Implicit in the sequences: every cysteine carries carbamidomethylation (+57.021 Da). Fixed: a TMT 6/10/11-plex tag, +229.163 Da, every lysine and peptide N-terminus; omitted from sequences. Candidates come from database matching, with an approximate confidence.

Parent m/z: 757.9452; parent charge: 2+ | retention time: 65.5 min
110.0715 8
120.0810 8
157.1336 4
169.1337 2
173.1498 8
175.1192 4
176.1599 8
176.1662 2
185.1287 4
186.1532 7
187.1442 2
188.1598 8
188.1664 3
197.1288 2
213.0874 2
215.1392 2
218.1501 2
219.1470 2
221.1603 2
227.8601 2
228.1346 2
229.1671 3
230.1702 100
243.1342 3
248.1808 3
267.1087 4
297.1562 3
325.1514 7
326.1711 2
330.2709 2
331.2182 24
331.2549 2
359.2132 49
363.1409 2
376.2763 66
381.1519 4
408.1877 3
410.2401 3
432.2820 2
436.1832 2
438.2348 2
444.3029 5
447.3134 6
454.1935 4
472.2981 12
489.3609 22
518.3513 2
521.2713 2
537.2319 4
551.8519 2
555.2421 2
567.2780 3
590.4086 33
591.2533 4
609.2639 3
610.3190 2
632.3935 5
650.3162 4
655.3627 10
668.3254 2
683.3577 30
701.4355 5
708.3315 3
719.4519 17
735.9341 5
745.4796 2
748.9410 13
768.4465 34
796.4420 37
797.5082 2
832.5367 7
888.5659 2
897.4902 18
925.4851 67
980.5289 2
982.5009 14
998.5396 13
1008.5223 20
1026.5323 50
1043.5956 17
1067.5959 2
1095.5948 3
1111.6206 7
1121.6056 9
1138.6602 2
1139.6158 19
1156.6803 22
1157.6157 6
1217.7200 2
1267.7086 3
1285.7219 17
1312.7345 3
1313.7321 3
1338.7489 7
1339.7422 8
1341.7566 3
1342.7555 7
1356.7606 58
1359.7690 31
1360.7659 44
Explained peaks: 187.14 = internal TI-CO | 197.13 = internal TI-H2O | 215.14 = internal TI | 228.13 = internal GGL | 230.17 = tag ion | 243.13 = internal LE | 325.15 = internal ID[Dehydrated]GG | 331.22 = a1+ | 359.21 = b1+ | 376.28 = y1+ | 444.30 = a2+ | 472.30 = b2+ | 489.36 = y2+ | 590.41 = y3+ | 655.36 = a5+ | 683.36 = b5+ | 701.44 = y4-H2O+ | 719.45 = y4+ | 748.94 = prec-H2O++ | 768.45 = a6+ | 796.44 = b6+ | 832.54 = y5+ | 897.49 = a7+ | 925.49 = b7+ | 998.54 = a8+ | 1008.52 = b8-H2O+ | 1026.53 = b8+ | 1043.60 = y8+ | 1111.62 = a9+ | 1121.61 = b9-H2O+ | 1138.66 = y9-H2O+ | 1139.62 = b9+ | 1156.68 = y9+
Best candidate: EID[Dehydrated]GGLETIK [85%]; alternatively none of these [15%]
Mods: dehydration on D3 | Mass error: +0.1 ppm | Explained intensity: 65% | Protein's organism: Drosophila melanogaster | Residues the ladder does not order: D3-G5

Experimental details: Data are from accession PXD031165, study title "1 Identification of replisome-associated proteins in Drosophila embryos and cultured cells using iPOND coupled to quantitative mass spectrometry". Sample: Drosophila melanogaster. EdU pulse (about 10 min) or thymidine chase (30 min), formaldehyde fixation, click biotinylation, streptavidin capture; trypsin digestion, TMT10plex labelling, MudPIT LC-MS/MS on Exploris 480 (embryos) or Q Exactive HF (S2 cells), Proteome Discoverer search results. Experimental condition: extract: iPOND streptavidin pull-down of EdU-labelled nascent chromatin; multiplexed conditions: EdU pulse and thymidine chase replicates. Proteolytic enzyme: trypsin. Tandem mass spectra were obtained by HCD.